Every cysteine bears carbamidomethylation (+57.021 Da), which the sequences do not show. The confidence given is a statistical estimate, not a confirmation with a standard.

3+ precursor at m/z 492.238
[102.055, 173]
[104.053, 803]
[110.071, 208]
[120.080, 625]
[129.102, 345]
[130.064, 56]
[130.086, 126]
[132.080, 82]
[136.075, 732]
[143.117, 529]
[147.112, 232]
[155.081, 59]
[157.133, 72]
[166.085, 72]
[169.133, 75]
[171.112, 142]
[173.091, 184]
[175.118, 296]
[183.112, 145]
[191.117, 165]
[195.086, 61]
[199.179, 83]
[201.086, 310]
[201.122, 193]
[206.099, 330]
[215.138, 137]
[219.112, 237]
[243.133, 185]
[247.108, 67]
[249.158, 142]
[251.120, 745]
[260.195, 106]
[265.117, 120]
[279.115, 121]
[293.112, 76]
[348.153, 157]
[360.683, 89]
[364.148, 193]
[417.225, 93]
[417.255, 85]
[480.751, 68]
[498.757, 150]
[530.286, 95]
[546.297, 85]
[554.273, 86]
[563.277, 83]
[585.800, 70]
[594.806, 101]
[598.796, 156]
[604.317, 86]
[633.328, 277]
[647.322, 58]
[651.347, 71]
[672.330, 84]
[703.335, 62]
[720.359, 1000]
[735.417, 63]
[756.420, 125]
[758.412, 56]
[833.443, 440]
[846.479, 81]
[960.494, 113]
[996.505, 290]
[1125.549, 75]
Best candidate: MFAEYLSSENKR
ID confidence: high
Mods: none
Molecular formula: C64H99N17O21S
Calculated monoisotopic mass: 1473.6922 Da
Backbone bonds with an ion: 10 of 11
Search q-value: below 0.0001
Order not shown by the fragments: N10-K11
Annotated peaks:
[102.055, 173] E immonium
[104.053, 803] M immonium
[110.071, 208] ?
[120.080, 625] F immonium
[129.102, 345] ?
[130.064, 56] ?
[130.086, 126] ?
[132.080, 82] ?
[136.075, 732] Y immonium
[143.117, 529] ?
[147.112, 232] ?
[155.081, 59] ?
[157.133, 72] ?
[166.085, 72] ?
[169.133, 75] ?
[171.112, 142] ?
[173.091, 184] int AE-CO
[175.118, 296] y1
[183.112, 145] int LS-H2O
[191.117, 165] int FA-CO
[195.086, 61] ?
[199.179, 83] ?
[201.086, 310] int AE
[201.122, 193] int LS
[206.099, 330] ?
[215.138, 137] ?
[219.112, 237] int FA
[243.133, 185] ?
[247.108, 67] ?
[249.158, 142] ?
[251.120, 745] a2
[260.195, 106] ?
[265.117, 120] int EY-CO
[279.115, 121] b2
[293.112, 76] int EY
[348.153, 157] int FAE
[360.683, 89] y6²⁺
[364.148, 193] int AEY
[417.225, 93] y7²⁺
[417.255, 85] y3
[480.751, 68] ?
[498.757, 150] y8²⁺
[530.286, 95] ?
[546.297, 85] y4
[554.273, 86] y9-H2O²⁺
[563.277, 83] y9²⁺
[585.800, 70] ?
[594.806, 101] ?
[598.796, 156] y10²⁺
[604.317, 86] ?
[633.328, 277] y5
[647.322, 58] ?
[651.347, 71] ?
[672.330, 84] y11²⁺
[703.335, 62] y6-NH3
[720.359, 1000] y6
[735.417, 63] ?
[756.420, 125] ?
[758.412, 56] ?
[833.443, 440] y7
[846.479, 81] ?
[960.494, 113] ?
[996.505, 290] y8
[1125.549, 75] y9

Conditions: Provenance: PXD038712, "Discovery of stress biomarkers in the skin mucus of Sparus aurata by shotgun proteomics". Taxon: Sparus aurata. Skin mucus diluted, solubilised with DTT/EDTA buffer, cleaned up with a 2D clean-up kit, SP3 preparation, trypsin/LysC digestion; nanoLC C18 (50 cm) on Q Exactive, positive DDA top-10 HCD. Recorded for this sample: material: skin mucus; treatment: hypoxia. Proteolysis was carried out with trypsin. Note that the instrument was Q Exactive.